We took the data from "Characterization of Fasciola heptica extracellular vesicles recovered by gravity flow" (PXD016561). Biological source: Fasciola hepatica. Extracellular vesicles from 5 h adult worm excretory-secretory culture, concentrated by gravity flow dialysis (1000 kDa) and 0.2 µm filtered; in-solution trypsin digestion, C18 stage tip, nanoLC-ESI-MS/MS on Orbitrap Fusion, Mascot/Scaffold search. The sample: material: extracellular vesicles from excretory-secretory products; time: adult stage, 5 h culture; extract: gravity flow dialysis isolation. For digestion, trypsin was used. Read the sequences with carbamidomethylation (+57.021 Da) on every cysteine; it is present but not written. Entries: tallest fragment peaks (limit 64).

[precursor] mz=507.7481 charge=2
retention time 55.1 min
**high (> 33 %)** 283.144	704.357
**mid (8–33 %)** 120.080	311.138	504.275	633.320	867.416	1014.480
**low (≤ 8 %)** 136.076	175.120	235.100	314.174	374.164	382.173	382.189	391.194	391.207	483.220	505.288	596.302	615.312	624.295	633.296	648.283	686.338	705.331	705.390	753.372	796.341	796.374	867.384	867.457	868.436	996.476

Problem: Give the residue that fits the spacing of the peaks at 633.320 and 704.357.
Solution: Delta = 71.037; match: alanine (A) (residue mass 71.037).

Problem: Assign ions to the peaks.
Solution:
| m/z | ion |
|---|---|
| 175.120 | y1 |
| 391.194 | y3 |
| 504.275 | y4 |
| 633.320 | y5 |
| 704.357 | y6 |
| 867.416 | y7 |
| 311.138 | b2 |
| 382.173 | b3 |
| 624.295 | b5 |
| 374.164 | y3-NH3 |
| 615.312 | y5-H2O |
| 686.338 | y6-H2O |
| 283.144 | a2 |
| 596.302 | a5 |
| 1014.480 | parent |
| 120.080 | immonium F |
| 136.076 | immonium Y |

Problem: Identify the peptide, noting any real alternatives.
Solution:
* FYAELTDR [0.99]

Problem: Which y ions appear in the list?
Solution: y1, y3, y4, y5, y6 and y7.